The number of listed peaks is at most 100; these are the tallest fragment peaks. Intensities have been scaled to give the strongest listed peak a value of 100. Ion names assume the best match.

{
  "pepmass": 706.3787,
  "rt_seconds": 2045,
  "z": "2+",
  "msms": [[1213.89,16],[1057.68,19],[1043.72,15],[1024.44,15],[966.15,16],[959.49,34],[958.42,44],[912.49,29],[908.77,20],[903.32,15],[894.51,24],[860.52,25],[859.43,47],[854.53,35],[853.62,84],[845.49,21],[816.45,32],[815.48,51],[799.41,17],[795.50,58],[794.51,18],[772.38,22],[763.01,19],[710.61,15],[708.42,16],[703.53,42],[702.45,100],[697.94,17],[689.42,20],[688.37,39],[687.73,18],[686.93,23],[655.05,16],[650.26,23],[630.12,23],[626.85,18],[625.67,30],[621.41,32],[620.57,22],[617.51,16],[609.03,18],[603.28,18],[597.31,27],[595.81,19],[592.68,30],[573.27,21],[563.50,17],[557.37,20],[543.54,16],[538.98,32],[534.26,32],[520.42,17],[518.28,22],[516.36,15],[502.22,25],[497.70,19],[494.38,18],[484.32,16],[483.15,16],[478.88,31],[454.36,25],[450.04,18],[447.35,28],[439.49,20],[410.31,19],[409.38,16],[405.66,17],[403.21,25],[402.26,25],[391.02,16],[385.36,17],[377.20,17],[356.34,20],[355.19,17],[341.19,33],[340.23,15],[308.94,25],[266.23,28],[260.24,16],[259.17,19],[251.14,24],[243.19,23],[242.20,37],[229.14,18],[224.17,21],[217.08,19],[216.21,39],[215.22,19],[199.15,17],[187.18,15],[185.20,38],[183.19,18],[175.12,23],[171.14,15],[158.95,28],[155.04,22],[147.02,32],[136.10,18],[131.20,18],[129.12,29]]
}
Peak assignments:
147.02,y1+ +K
772.38,y6+
859.43,y7+ +S
958.42,y8+ +V
1057.68,y9+ +V
621.41,y11++ +PS
171.14,b2+ +IG
355.19,b4+ +PS
454.36,b5+ +V
129.12,y1-H2O+
242.20,y2-H2O+
136.10,Y immonium
860.52,y7+ iso1
959.49,y8+ iso1
Likeliest peptide: IGPSVVSYTTM(+15.99)IK (highly likely, 90%)
Modifications: oxidation on M11 | Theoretical neutral mass: 1410.7429 Da | Precursor mass error: -0.0 ppm | Bonds covered: 6 of 12 | Precursor neutral mass: 1410.743 Da

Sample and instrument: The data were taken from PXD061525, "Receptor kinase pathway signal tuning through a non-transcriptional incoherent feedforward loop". Sample source (organism): Arabidopsis thaliana. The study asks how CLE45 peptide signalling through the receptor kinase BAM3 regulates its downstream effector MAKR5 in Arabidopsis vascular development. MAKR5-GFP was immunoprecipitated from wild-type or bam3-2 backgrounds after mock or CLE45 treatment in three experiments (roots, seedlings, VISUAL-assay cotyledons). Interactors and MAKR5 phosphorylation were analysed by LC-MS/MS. Sample details: treatment: CLE45 peptide; material: seedlings; dose: 20 nM; time: 2 h treatment; extract: anti-GFP immunoprecipitate, MAKR5 gel band 60-100 kDa. Digest: trypsin. The peptides were measured on Orbitrap Fusion. Fragment m/z values are accurate only to about 0.5.